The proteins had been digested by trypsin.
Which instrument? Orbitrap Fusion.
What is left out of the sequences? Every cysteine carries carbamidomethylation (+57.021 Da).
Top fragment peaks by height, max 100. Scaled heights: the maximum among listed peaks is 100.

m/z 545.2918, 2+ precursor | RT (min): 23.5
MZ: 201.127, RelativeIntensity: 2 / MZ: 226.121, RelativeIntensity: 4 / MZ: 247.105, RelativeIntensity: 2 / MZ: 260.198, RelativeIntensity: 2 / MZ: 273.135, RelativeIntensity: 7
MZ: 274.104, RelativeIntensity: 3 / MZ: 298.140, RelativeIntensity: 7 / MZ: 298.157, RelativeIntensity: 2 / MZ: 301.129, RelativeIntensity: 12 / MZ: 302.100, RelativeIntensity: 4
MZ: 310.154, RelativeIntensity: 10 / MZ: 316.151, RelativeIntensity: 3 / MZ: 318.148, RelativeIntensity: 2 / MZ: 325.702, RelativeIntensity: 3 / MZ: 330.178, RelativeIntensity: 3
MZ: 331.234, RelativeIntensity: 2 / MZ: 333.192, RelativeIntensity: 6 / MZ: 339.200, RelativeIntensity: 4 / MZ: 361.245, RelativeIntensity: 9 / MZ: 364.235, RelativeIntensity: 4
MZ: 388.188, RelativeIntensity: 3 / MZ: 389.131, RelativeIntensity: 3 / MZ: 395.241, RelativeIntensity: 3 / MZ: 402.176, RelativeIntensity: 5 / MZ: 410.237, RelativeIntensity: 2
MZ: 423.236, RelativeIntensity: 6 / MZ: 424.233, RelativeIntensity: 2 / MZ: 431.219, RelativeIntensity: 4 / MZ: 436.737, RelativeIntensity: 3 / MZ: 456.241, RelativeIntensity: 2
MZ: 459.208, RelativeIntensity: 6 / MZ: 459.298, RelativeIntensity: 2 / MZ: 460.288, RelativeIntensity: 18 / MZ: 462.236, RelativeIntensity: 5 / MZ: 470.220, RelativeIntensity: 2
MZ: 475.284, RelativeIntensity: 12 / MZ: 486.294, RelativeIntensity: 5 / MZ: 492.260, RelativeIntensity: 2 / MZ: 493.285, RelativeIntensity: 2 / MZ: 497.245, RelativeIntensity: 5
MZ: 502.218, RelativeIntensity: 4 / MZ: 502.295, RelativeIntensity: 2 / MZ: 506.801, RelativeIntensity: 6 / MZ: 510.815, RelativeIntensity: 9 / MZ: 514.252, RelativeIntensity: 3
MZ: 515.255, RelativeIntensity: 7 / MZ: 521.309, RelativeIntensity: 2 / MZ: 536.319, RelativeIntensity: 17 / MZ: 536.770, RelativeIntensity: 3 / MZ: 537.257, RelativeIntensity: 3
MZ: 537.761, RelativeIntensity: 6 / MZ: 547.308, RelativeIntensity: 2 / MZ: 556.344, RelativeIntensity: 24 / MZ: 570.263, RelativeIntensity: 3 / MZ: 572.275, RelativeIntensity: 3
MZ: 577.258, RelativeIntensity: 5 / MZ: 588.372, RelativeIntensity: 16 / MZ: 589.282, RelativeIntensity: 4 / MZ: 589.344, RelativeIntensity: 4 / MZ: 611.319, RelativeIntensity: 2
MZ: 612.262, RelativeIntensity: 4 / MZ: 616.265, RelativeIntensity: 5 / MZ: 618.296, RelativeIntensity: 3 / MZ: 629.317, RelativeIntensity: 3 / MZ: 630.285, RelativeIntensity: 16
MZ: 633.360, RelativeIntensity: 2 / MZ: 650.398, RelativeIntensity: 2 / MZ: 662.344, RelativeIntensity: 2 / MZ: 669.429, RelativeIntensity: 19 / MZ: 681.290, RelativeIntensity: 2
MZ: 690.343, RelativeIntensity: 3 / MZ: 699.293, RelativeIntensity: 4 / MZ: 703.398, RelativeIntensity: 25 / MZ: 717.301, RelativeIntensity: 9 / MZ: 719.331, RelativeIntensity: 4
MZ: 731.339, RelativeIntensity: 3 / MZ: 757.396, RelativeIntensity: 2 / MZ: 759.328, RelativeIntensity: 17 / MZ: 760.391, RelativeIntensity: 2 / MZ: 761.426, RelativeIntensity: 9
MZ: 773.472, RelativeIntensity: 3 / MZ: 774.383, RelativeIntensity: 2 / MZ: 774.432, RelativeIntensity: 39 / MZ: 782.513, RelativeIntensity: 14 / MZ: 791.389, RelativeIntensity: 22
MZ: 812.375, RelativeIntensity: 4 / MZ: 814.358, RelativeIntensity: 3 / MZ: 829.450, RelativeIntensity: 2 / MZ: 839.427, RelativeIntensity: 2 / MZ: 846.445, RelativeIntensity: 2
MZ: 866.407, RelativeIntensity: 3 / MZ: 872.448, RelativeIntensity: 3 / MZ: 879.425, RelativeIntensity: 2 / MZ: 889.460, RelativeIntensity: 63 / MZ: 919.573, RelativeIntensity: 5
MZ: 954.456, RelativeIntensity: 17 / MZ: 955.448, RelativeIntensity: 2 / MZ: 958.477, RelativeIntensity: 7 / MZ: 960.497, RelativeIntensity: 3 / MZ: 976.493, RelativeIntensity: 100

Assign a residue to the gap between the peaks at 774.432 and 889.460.
gap=115.028; residue=aspartate (D); residue mass=115.027

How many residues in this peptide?
10 residues.

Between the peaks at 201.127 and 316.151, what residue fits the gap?
The gap equals 115.024 and corresponds to aspartate (D), which has a residue mass of 115.027.

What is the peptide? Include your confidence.
ISDADLNTLK
Confidence: 0.99
Other possibilities: nothing close

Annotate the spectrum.
201.127 → b2
260.198 → y2
274.104 → internal SDA
298.140 → b3-H2O
302.100 → internal DAD
316.151 → b3
361.245 → y3
389.131 → internal SDAD
475.284 → y4
502.218 → b5
536.770 → prec-NH3^2
588.372 → y5
703.398 → y6
757.396 → y7-NH3
774.432 → y7
812.375 → b8-H2O
872.448 → y8-NH3
889.460 → y8
958.477 → y9-H2O
976.493 → y9

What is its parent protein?
NAD(P)H nitroreductase YfkO (yfkO, A0AAC9GIN0, Flavobacterium anhuiense), residues 23 to 32; the same sequence is also encoded elsewhere (other genes: 2).

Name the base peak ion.
Ion y9 is the peak at m/z 976.493: the last 9 residues (SDADLNTLK), charge 1+.

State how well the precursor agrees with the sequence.
theoretical_mz=545.2930; error=-2.1 ppm.

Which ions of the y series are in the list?
y2, y3, y4, y5, y6, y7, y8 and y9.